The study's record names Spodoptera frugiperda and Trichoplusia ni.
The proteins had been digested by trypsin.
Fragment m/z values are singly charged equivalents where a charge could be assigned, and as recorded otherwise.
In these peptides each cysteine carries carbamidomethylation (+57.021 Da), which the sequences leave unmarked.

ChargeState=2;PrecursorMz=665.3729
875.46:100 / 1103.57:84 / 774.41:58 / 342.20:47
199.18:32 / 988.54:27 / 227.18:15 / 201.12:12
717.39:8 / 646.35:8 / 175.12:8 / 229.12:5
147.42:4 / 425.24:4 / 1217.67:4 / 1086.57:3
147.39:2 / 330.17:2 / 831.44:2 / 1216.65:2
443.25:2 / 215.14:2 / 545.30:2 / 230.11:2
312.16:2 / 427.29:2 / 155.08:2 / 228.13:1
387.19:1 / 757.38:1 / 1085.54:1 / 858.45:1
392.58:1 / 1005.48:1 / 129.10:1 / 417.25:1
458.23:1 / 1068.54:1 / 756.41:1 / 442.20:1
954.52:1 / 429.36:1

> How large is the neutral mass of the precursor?
Computed: 1328.731 Da. Method: (m/z − 1.00728) × 2.

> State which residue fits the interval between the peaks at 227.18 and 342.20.
The residue mass of aspartate (D) is 115.03, which matches the gap of 115.02.

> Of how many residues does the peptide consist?
12 residues long.

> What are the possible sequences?
LLDITGATQLER
Match confidence: 99%

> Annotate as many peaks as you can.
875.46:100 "y8" / 1103.57:84 "y10" / 774.41:58 "y7" / 342.20:47 "b3"
199.18:32 "a2" / 988.54:27 "y9" / 227.18:15 "b2" / 201.12:12 "LD-CO internal"
717.39:8 "y6" / 646.35:8 "y5" / 175.12:8 "y1" / 229.12:5 "LD internal"
147.42:4 "none" / 425.24:4 "none" / 1217.67:4 "none" / 1086.57:3 "none"
147.39:2 "none" / 330.17:2 "DIT internal" / 831.44:2 "none" / 1216.65:2 "y11"
443.25:2 "LDIT internal" / 215.14:2 "IT internal" / 545.30:2 "y4" / 230.11:2 "TQ internal"
312.16:2 "DIT-H2O internal" / 427.29:2 "none" / 155.08:2 "none" / 228.13:1 "none"
387.19:1 "DITG internal" / 757.38:1 "none" / 1085.54:1 "none" / 858.45:1 "none"
392.58:1 "none" / 1005.48:1 "none" / 129.10:1 "none" / 417.25:1 "y3"
458.23:1 "none" / 1068.54:1 "none" / 756.41:1 "y7-H2O" / 442.20:1 "none"
954.52:1 "none" / 429.36:1 "none"

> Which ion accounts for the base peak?
Ion y8 is the peak at m/z 875.46: the last 8 residues (TGATQLER), charge 1+.

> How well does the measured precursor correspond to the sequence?
Computed m/z 665.3723, giving +1.0 ppm error.

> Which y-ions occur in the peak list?
y1, y3, y4, y5, y6, y7, y8, y9, y10 and y11.